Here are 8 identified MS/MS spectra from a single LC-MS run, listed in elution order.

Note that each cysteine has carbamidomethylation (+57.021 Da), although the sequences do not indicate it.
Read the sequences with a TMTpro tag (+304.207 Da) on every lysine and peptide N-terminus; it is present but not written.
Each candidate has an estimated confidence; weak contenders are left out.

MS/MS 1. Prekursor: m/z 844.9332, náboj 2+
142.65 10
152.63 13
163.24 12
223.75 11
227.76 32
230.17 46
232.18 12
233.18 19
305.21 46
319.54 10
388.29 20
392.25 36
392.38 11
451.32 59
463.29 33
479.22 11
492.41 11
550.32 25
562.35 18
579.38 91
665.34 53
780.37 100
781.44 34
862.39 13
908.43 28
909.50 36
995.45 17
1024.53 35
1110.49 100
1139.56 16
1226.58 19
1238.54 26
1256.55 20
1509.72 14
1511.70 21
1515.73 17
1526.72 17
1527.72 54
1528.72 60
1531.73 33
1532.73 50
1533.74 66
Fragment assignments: 451.32 y1 +K, 579.38 y2 +Q, 781.44 y4 +SD, 909.50 y5 +Q, 1024.53 y6 +D, 1139.56 y7 +D, 1226.58 y8 +S, 392.25 b1 +S, 463.29 b2 +A, 550.32 b3 +S, 665.34 b4 +D, 780.37 b5 +D, 908.43 b6 +Q, 995.45 b7 +S, 1110.49 b8 +D, 1238.54 b9 +Q, 562.35 y2-NH3, 305.21 whole tag
Peptide call: SASDDQSDQK
Chance of being right: 0.99

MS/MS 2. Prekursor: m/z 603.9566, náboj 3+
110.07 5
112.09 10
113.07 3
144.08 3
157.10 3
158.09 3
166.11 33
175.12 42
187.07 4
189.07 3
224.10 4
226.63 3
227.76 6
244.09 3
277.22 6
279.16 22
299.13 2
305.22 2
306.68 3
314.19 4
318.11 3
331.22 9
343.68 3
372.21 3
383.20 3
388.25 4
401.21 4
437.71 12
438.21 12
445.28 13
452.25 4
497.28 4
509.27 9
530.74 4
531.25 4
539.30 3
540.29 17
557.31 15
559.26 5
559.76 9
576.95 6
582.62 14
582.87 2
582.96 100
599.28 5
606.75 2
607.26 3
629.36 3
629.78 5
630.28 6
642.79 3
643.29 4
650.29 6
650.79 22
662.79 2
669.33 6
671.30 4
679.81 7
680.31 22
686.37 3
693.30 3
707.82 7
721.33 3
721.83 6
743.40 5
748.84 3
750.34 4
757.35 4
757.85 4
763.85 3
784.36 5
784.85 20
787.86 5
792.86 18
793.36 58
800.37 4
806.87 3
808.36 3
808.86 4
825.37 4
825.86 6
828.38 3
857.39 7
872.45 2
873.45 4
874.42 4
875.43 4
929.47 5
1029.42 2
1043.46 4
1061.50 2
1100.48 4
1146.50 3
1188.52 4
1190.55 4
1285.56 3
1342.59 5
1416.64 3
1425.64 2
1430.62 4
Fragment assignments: 175.12 y1 +R, 331.22 y2 +R, 166.11 y2++, 557.31 y4 +PE, 279.16 y4++, 343.68 y5++ +E, 874.42 y7 +GM, 437.71 y7++, 530.74 y9++ +GE, 559.26 y10++ +G, 679.81 y13++ +GPS, 452.25 b1 +M[Oxidation], 509.27 b2 +G, 158.09 y1-NH3, 314.19 y2-NH3, 539.30 y4-H2O, 540.29 y4-NH3, 669.33 y5-NH3, 800.37 y6-NH3, 857.39 y7-NH3, 1043.46 y9-NH3, 1100.48 y10-NH3, 671.30 y13-NH3++, 445.28 b2-CH4SO, 629.36 b4-CH4SO, 743.40 b6-CH4SO, 929.47 b8-CH4SO, 582.62 p-CH4SO+++, 244.09 internal GGE, 299.13 internal GPSG, 318.11 internal EGM, 383.20 internal PER, 112.09 imm. R-NH3, 305.22 whole tag, 438.21 y7++ isotope, 531.25 y9++ isotope, 875.43 y7 isotope
Peptide call: M[Oxidation]GPSGGEGMEPERR
Chance of being right: 0.99

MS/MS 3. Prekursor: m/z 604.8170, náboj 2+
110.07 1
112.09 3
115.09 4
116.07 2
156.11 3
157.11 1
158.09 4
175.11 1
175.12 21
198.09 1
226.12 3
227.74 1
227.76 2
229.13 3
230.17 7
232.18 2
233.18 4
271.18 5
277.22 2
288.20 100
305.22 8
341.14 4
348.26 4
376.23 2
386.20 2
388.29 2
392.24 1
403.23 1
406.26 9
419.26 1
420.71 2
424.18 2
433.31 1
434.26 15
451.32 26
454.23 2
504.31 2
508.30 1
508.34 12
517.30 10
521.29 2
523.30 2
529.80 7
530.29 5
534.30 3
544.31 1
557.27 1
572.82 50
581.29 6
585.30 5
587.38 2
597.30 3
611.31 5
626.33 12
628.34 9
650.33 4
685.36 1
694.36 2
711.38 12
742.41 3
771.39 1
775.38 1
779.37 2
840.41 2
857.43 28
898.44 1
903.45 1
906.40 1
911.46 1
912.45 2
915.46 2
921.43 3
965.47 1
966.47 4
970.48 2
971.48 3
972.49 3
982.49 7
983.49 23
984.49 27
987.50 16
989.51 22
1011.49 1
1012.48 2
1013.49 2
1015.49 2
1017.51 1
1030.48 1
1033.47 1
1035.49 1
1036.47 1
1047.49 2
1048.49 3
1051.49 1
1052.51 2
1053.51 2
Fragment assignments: 175.12 y1 +R, 288.20 y2 +L, 403.23 y3 +D, 628.34 y5 +PQ, 775.38 y6 +M[Oxidation], 434.26 b1 +E, 581.29 b2 +M[Oxidation], 921.43 b5 +PQD, 157.11 y1-H2O, 158.09 y1-NH3, 271.18 y2-NH3, 386.20 y3-NH3, 611.31 y5-NH3, 711.38 y6-CH4SO, 517.30 b2-CH4SO, 742.41 b4-CH4SO, 857.43 b5-CH4SO, 406.26 a1, 572.82 p-CH4SO++, 341.14 internal PQD, 454.23 internal PQDL, 112.09 imm. R-NH3, 305.22 whole tag
Peptide call: EM[Oxidation]PQDLR
Chance of being right: 0.95

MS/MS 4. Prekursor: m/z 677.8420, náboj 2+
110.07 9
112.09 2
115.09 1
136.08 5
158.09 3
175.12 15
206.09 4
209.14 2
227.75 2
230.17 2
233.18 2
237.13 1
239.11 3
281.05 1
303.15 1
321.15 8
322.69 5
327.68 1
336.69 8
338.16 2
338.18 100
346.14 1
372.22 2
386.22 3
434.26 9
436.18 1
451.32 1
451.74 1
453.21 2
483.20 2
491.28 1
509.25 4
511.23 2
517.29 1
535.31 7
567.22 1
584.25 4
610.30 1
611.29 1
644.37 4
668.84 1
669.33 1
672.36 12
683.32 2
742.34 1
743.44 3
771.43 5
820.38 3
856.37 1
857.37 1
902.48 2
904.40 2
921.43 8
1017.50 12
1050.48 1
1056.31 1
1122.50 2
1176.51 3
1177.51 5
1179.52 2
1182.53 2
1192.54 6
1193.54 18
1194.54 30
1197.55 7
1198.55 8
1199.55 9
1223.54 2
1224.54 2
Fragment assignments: 175.12 y1 +R, 338.18 y2 +Y, 453.21 y3 +D, 584.25 y4 +M, 683.32 y5 +V, 820.38 y6 +H, 921.43 y7 +T, 434.26 b1 +E, 535.31 b2 +T, 672.36 b3 +H, 771.43 b4 +V, 386.22 b4++, 902.48 b5 +M, 451.74 b5++, 1017.50 b6 +D, 509.25 b6++, 158.09 y1-NH3, 321.15 y2-NH3, 436.18 y3-NH3, 567.22 y4-NH3, 904.40 y7-NH3, 517.29 b2-H2O, 644.37 a3, 743.44 a4, 668.84 p-H2O++, 669.33 p-NH3++, 209.14 internal HV-CO, 237.13 internal HV, 239.11 internal TH, 346.14 internal VMD, 483.20 internal HVMD, 110.07 imm. H, 112.09 imm. R-NH3, 136.08 imm. Y
Peptide call: ETHVMDYR
Chance of being right: 0.99

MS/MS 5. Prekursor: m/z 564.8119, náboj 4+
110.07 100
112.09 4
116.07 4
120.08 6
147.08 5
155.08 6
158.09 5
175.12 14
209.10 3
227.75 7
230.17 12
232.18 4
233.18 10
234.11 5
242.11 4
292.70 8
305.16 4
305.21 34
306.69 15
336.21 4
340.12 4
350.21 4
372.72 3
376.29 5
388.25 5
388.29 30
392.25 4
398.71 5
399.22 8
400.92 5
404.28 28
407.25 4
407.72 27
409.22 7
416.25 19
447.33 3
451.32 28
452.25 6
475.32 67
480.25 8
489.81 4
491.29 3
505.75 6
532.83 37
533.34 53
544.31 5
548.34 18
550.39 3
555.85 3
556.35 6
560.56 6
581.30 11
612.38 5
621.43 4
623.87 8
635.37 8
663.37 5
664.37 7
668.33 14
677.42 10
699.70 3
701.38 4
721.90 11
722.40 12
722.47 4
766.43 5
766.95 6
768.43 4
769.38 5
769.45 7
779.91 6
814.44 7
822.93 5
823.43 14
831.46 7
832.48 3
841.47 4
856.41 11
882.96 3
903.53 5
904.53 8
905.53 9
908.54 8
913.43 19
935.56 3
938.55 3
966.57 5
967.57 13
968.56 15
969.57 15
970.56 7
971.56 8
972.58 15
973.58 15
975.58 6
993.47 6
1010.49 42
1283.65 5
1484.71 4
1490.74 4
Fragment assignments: 175.12 y1 +R, 409.22 y3 +SF, 480.25 y4 +A, 581.30 y5 +T, 668.33 y6 +S, 769.38 y7 +T, 856.41 y8 +S, 913.43 y9 +G, 1010.49 y10 +P, 505.75 y10++, 721.90 y11++ +K, 822.93 y13++ +SD, 404.28 b1 +V, 475.32 b2 +A, 612.38 b3 +H, 306.69 b3++, 350.21 b4++ +S, 814.44 b5 +D, 407.72 b5++, 623.87 b6++ +K, 416.25 b6+++, 158.09 y1-NH3, 305.16 y2-NH3, 993.47 y10-NH3, 882.96 y14-NH3++, 398.71 b5-H2O++, 376.29 a1, 447.33 a2, 560.56 p-NH3++++, 155.08 internal PG, 209.10 internal AH, 242.11 internal PGS, 340.12 internal HSD, 635.37 internal SDK, 110.07 imm. H, 112.09 imm. R-NH3, 120.08 imm. F, 305.21 whole tag, 722.40 y11++ isotope
Peptide call: VAHSDKPGSTSTASFR
Chance of being right: 0.99

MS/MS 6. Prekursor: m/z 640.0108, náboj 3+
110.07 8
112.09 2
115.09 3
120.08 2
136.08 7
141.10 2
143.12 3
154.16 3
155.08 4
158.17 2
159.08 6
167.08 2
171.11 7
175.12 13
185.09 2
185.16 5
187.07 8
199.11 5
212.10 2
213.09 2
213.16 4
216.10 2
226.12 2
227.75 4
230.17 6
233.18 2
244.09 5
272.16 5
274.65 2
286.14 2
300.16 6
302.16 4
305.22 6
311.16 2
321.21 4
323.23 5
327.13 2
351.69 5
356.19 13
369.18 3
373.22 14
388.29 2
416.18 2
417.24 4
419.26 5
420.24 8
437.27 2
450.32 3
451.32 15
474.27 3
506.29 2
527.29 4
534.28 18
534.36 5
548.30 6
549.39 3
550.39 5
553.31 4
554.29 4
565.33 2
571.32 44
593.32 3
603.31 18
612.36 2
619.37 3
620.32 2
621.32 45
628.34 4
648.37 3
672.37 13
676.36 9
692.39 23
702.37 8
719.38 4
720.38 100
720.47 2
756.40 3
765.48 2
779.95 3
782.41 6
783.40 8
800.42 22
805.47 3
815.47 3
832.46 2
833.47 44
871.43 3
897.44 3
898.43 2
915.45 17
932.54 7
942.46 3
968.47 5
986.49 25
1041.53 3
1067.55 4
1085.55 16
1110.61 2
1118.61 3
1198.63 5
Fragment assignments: 175.12 y1 +R, 373.22 y3 +PT, 474.27 y4 +T, 571.32 y5 +P, 672.37 y6 +T, 800.42 y7 +Q, 915.45 y8 +D, 986.49 y9 +A, 1085.55 y10 +V, 1198.63 y11 +I, 419.26 b1 +N, 534.28 b2 +D, 621.32 b3 +S, 720.38 b4 +V, 833.47 b5 +I, 932.54 b6 +V, 1118.61 b8 +AD, 356.19 y3-NH3, 553.31 y5-H2O, 554.29 y5-NH3, 782.41 y7-H2O, 783.40 y7-NH3, 897.44 y8-H2O, 898.43 y8-NH3, 968.47 y9-H2O, 1067.55 y10-H2O, 603.31 b3-H2O, 702.37 b4-H2O, 506.29 a2, 593.32 a3, 692.39 a4, 805.47 a5, 143.12 internal VA-CO, 159.08 internal AD-CO, 171.11 internal VA, 185.16 internal VI-CO, 187.07 internal AD, 199.11 internal TP, 213.16 internal VI, 216.10 internal DQ-CO, 244.09 internal DQ, 286.14 internal VAD, 300.16 internal TPT, 416.18 internal ADQT, 112.09 imm. R-NH3, 305.22 whole tag
Peptide call: NDSVIVADQTPTPTR
Chance of being right: 0.99

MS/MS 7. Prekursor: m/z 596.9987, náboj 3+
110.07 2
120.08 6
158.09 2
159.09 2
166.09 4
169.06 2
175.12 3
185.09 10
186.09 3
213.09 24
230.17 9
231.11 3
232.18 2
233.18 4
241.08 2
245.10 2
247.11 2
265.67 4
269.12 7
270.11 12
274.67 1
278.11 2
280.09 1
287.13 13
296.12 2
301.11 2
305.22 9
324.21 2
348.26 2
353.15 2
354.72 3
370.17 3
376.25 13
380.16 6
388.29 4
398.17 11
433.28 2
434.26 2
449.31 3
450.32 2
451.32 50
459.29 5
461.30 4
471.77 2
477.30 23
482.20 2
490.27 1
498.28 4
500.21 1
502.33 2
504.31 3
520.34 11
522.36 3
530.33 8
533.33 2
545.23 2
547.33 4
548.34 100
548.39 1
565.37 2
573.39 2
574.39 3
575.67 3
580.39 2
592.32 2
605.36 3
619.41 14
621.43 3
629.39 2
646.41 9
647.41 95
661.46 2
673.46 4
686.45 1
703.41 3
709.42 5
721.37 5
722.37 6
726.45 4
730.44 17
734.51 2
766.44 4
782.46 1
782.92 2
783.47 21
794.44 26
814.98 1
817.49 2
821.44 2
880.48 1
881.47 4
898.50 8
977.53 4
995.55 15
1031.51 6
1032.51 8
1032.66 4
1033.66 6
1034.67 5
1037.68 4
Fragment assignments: 451.32 y1 +K, 726.45 y3 +QF, 783.47 y4 +G, 898.50 y5 +D, 995.55 y6 +P, 498.28 y6++, 376.25 b1 +A, 477.30 b2 +T, 548.34 b3 +A, 647.41 b4 +V, 794.44 b5 +M[Oxidation], 709.42 y3-NH3, 766.44 y4-NH3, 880.48 y5-H2O, 881.47 y5-NH3, 977.53 y6-H2O, 459.29 b2-H2O, 530.33 b3-H2O, 629.39 b4-H2O, 730.44 b5-CH4SO, 348.26 a1, 449.31 a2, 520.34 a3, 619.41 a4, 575.67 p-CH4SO+++, 158.09 internal GQ-CO, 185.09 internal PD-CO, 186.09 internal GQ, 213.09 internal PD, 245.10 internal M[Oxidation]P, 247.11 internal VM[Oxidation], 270.11 internal PDG, 301.11 internal DGQ, 398.17 internal PDGQ, 545.23 internal PDGQF, 120.08 imm. F, 305.22 whole tag
Peptide call: ATAVM[Oxidation]PDGQFK
Chance of being right: 0.99

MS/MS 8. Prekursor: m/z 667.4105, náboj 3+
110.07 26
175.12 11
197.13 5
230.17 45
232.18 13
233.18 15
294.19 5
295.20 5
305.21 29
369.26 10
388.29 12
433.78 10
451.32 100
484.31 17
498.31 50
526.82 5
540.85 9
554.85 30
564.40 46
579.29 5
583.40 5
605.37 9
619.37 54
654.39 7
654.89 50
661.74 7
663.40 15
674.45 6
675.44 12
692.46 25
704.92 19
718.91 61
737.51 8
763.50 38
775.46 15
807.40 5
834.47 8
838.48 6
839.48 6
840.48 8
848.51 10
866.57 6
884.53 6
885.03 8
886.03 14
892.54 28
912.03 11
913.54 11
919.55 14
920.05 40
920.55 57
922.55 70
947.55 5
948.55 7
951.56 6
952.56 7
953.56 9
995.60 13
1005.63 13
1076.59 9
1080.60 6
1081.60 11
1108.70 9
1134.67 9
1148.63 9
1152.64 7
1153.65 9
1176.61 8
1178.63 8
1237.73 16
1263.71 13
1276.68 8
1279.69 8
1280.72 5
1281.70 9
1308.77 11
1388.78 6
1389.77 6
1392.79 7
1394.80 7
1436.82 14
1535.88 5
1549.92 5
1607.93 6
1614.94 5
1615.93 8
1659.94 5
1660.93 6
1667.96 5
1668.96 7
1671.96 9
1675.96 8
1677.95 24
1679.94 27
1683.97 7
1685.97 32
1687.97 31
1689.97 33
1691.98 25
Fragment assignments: 451.32 y1 +K, 564.40 y2 +I, 692.46 y3 +Q, 763.50 y4 +A, 892.54 y5 +E, 1005.63 y6 +I, 1134.67 y7 +E, 1263.71 y8 +E, 737.51 b1 +K, 369.26 b1++, 866.57 b2 +E, 433.78 b2++, 995.60 b3 +E, 498.31 b3++, 554.85 b4++ +I, 1237.73 b5 +E, 619.37 b5++, 1308.77 b6 +A, 654.89 b6++, 1436.82 b7 +Q, 718.91 b7++, 1549.92 b8 +I, 775.46 b8++, 674.45 y3-H2O, 675.44 y3-NH3, 661.74 p-NH3+++, 305.21 whole tag
Peptide call: KEEIEAQIK
Chance of being right: 0.99

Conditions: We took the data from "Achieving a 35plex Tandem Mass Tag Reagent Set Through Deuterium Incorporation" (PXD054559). Species of origin: Homo sapiens. Recorded for this sample: material: cells. Proteolysis was carried out with trypsin. MS2 fragmentation method: HCD.